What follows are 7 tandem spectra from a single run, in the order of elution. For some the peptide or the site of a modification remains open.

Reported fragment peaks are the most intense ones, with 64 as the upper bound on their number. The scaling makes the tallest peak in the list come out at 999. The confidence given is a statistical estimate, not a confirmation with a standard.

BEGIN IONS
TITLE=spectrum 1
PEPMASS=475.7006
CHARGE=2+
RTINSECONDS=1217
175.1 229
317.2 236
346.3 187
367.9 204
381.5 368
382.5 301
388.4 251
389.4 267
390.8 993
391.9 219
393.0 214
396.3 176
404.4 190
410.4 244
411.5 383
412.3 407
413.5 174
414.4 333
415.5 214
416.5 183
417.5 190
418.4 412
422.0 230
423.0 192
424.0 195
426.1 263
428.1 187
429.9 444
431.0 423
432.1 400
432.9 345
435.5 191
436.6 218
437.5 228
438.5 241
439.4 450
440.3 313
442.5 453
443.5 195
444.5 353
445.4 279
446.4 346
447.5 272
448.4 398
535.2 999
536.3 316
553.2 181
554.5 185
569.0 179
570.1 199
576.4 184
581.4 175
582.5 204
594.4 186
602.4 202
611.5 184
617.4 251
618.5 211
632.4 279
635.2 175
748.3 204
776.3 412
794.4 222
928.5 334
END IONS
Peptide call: no confident match

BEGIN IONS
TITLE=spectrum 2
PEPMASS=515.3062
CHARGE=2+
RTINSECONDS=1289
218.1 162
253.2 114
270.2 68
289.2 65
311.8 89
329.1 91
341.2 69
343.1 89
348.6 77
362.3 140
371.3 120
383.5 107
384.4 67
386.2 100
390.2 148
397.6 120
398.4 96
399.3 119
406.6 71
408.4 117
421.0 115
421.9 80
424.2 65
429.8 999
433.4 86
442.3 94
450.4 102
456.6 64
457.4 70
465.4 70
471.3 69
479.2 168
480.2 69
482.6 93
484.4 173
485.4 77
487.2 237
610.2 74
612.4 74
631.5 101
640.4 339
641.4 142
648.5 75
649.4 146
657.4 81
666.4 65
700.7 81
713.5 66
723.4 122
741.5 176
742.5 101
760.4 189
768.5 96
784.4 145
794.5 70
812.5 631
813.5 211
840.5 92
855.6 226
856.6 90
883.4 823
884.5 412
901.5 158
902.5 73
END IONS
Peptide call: IREIQTAAK (prob. 90%)
Matched intensity: 45%
Bonds covered: 6 of 8
Protein match: Phenylalanine--tRNA ligase beta subunit (pheT, Q601U6)
Peak labels: 218.1 y2, 253.2 b2-NH3, 270.2 b2, 289.2 y3, 371.3 a3, 390.2 y4, 399.3 b3, 484.4 a4, 612.4 a5, 631.5 y6, 640.4 b5, 641.4 b5 M+1, 713.5 a6, 723.4 b6-H2O, 741.5 b6, 760.4 y7, 794.5 b7-H2O, 812.5 b7, 813.5 b7 M+1, 883.4 b8, 884.5 b8 M+1

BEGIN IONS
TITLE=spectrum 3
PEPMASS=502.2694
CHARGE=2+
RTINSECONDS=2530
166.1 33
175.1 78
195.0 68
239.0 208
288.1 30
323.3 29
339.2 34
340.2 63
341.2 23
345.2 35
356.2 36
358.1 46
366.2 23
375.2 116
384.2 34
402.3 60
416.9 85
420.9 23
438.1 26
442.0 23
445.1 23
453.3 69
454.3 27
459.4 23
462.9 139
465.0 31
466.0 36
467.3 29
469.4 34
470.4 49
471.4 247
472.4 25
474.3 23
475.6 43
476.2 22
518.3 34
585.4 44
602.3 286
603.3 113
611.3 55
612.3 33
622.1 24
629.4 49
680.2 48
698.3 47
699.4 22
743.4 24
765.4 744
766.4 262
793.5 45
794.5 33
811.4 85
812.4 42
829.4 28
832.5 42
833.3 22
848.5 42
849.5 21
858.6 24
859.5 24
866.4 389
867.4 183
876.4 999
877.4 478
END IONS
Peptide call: HTYNISLR (prob. 95%)
Matched intensity: 46%
Bonds covered: 6 of 7
Protein match: Uncharacterized protein (mhp493, Q600G2)
Peak labels: 175.1 y1, 239.0 b2, 288.1 y2, 358.1 y3-NH3, 375.2 y3, 384.2 b3-H2O, 602.3 y5, 603.3 y5 M+1, 611.3 b5-H2O, 629.4 b5, 698.3 b6-H2O, 765.4 y6, 766.4 y6 M+1, 811.4 b7-H2O, 829.4 b7, 848.5 y7-H2O, 866.4 y7, 867.4 y7 M+1

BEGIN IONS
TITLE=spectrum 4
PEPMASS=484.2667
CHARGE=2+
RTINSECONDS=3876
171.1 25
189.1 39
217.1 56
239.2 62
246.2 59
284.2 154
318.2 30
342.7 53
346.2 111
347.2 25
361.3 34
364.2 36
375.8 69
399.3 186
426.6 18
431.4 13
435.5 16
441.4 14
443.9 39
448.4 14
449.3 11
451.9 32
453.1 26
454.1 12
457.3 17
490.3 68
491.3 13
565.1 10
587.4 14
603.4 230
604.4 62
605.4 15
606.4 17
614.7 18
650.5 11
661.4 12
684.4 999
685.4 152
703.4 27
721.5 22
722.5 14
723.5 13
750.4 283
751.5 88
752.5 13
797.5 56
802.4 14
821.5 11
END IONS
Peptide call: GLIPYYNK (prob. 70%); alternatively something unlisted (prob. 30%)
Peak labels: 171.1 b2, 284.2 b3, 342.7 y5++, 399.3 y6++, 684.4 y5, 685.4 y5 M+1, 797.5 y6

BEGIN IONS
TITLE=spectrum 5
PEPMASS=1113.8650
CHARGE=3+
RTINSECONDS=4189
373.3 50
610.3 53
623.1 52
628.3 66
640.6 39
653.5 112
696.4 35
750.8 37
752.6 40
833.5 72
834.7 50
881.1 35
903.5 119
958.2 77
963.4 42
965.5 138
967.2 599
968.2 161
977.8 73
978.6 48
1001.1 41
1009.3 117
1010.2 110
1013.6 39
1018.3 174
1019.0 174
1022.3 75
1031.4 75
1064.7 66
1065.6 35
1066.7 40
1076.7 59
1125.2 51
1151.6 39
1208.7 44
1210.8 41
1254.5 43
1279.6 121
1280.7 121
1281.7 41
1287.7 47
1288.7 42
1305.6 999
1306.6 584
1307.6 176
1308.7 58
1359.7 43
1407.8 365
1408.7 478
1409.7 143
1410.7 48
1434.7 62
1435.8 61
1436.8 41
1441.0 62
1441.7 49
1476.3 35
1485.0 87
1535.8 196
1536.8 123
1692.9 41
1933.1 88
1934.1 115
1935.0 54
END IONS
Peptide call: no peptide assigned

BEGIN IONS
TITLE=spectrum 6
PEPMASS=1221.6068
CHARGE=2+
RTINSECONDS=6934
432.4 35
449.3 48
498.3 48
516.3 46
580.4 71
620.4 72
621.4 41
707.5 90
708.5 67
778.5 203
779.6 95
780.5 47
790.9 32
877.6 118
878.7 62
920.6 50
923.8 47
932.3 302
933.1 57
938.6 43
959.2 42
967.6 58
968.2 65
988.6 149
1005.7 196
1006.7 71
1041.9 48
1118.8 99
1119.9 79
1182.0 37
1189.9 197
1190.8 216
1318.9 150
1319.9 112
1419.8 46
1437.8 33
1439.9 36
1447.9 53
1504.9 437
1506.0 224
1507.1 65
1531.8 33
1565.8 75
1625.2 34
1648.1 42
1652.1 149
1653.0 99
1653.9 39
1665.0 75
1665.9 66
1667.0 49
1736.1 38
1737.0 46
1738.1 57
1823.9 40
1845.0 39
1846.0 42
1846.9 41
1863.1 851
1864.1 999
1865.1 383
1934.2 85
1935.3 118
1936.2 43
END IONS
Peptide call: M[+15.9949]LTFAPNFGEEALQVASGMALTK (prob. 99%)
Matched intensity: 76%
Bonds covered: 14 of 22
Protein match: Pyruvate dehydrogenase E1 component subunit alpha (pdhA, Q601D7)
Peak labels: 432.4 y4, 580.4 b5, 620.4 y6, 707.5 y7, 778.5 y8, 779.6 y8 M+1, 877.6 y9, 878.7 y9 M+1, 920.6 b8-H2O, 932.3 y18++, 938.6 b8, 988.6 y10-NH3, 1005.7 y10, 1006.7 y10 M+1, 1118.8 y11, 1119.9 y11 M+1, 1189.9 y12, 1318.9 y13, 1319.9 y13 M+1, 1419.8 b13-H2O, 1437.8 b13, 1447.9 y14, 1504.9 y15, 1506.0 y15 M+1, 1565.8 b14, 1648.1 b15-NH3, 1652.1 y16, 1653.0 y16 M+1, 1665.0 b15, 1665.9 b15 M+1, 1736.1 b16, 1737.0 b16 M+1, 1845.0 y18-H2O, 1863.1 y18, 1864.1 y18 M+1, 1934.2 y19, 1935.3 y19 M+1

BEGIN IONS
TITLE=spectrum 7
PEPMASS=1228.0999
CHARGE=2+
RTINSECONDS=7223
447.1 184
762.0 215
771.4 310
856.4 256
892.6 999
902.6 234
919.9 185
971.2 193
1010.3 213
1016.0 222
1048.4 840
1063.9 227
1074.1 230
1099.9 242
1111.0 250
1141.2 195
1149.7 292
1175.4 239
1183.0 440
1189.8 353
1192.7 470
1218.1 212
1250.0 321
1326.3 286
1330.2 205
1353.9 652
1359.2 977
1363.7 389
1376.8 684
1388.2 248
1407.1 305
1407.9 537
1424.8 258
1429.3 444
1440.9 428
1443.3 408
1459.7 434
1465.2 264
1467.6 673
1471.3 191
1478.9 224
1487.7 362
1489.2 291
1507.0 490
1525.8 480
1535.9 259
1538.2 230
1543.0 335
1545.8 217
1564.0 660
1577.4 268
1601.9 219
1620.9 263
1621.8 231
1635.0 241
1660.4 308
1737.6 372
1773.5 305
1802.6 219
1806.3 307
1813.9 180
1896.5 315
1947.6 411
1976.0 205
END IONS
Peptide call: NEEILSMITAFGTGVGPEFDISK (prob. 85%); alternatively something unlisted (prob. 15%)
Matched intensity: 29%
Bonds covered: 8 of 22
Protein match: DNA topoisomerase (ATP-hydrolyzing) (gyrB, Q601D2)
Peak labels: 892.6 y8, 902.6 a8, 1048.4 y10, 1149.7 y11, 1250.0 b11, 1353.9 y13, 1407.9 b13, 1424.8 y14, 1525.8 y15, 1535.9 a15, 1545.8 b15-H2O, 1564.0 b15, 1620.9 b16, 1621.8 b16 M+1, 1976.0 b19-H2O

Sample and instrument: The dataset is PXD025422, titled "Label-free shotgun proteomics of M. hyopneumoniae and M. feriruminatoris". Organisms in this study: Mesomycoplasma hyopneumoniae 232 and Mycoplasma feriruminatoris. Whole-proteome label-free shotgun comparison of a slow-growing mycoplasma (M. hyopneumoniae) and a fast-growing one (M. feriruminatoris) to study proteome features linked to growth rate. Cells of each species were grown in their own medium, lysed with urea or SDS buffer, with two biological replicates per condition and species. Conditions of this sample: strain: 232; material: cells; medium: Hayflick medium without glucose with 0.5% sodium pyruvate; time: 48 h growth. Digestion protease: trypsin. Precursors were fragmented using CID; instrument: LTQ Orbitrap Velos. The fragment scans are low resolution (about ±0.5 m/z).